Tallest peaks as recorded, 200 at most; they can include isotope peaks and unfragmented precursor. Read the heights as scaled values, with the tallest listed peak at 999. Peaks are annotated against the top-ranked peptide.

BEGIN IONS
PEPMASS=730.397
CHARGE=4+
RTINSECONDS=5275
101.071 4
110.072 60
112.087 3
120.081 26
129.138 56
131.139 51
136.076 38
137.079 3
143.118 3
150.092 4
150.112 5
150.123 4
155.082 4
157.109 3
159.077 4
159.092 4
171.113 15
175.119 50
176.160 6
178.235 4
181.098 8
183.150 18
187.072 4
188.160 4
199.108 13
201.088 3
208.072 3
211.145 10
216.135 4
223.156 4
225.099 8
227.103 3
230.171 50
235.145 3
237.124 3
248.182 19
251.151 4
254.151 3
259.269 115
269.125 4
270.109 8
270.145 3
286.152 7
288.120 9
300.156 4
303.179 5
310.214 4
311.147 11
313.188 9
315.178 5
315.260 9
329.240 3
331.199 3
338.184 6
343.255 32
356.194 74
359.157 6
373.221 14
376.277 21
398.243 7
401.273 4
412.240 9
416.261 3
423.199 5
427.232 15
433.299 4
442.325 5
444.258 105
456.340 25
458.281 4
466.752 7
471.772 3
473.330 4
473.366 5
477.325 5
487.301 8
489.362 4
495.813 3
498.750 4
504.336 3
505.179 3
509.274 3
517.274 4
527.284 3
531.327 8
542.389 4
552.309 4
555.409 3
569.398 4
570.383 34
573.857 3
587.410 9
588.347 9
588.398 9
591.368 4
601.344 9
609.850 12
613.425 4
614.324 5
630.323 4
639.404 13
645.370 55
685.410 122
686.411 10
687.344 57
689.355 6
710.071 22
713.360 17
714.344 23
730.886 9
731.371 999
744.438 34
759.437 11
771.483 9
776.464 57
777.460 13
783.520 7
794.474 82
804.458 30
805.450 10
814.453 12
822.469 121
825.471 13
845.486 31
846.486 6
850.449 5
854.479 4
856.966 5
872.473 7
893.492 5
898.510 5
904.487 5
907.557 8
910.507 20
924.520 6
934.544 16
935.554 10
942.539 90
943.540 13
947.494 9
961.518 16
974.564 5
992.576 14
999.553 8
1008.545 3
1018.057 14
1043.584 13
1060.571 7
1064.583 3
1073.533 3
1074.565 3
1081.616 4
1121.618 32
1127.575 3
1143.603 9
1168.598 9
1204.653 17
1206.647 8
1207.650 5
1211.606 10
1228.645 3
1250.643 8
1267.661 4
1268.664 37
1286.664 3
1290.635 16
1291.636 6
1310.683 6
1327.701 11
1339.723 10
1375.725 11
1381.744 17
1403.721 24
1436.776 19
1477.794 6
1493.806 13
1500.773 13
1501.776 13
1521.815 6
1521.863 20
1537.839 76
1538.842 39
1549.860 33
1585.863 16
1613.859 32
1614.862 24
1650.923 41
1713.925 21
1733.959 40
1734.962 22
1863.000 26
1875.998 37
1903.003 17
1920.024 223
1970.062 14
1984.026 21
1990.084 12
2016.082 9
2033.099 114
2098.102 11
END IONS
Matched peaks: no ion series assigned
Proposed peptide: no peptide assigned
Precursor neutral mass: 2917.559 Da

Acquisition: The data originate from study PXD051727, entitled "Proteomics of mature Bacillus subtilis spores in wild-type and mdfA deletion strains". Organism: Bacillus subtilis PY79. Sample details: strain: PY79; material: mature spores; extract: high pH reversed-phase peptide fraction; fraction: 5. For digestion, trypsin was used. Run on Orbitrap Fusion.